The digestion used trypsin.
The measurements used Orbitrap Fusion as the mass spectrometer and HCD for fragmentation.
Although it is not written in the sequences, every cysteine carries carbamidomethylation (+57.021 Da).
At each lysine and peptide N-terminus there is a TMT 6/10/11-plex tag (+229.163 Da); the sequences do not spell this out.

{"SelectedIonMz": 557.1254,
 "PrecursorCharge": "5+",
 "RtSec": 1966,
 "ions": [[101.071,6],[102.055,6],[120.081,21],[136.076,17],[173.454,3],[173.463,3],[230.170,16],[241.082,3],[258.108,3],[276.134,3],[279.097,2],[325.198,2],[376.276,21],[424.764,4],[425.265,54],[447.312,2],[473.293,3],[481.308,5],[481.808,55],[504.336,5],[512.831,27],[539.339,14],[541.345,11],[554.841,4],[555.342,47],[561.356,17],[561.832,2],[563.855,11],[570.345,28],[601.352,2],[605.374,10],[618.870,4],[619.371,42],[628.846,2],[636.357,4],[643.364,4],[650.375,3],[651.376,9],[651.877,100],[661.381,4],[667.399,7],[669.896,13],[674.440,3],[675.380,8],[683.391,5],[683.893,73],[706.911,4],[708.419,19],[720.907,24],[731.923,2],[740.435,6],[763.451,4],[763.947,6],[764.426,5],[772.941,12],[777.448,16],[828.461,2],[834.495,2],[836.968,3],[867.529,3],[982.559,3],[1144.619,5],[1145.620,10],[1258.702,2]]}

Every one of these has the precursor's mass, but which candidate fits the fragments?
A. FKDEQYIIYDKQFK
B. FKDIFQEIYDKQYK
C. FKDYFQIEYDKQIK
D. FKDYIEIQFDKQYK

Option B.

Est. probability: 99%
Interpreted peaks:
376.276	y1
539.339	y2
667.399	y3
512.831	y4++
570.345	y5++
651.877	y6++
708.419	y7++
772.941	y8++
836.968	y9++
425.265	b3++
481.808	b4++
555.342	b5++
619.371	b6++
683.893	b7++
740.435	b8++
650.375	y3-NH3
561.832	y5-NH3++
643.364	y6-NH3++
764.426	y8-NH3++
828.461	y9-NH3++
473.293	b4-NH3++
675.380	b7-NH3++
731.923	b8-NH3++
258.108	int(QE)
276.134	int(FQ)
279.097	int(YD)
601.352	int(DKQ)
636.357	int(YDK)
101.071	imm(Q)
102.055	imm(E)
120.081	imm(F)
136.076	imm(Y)
230.170	cleaved tag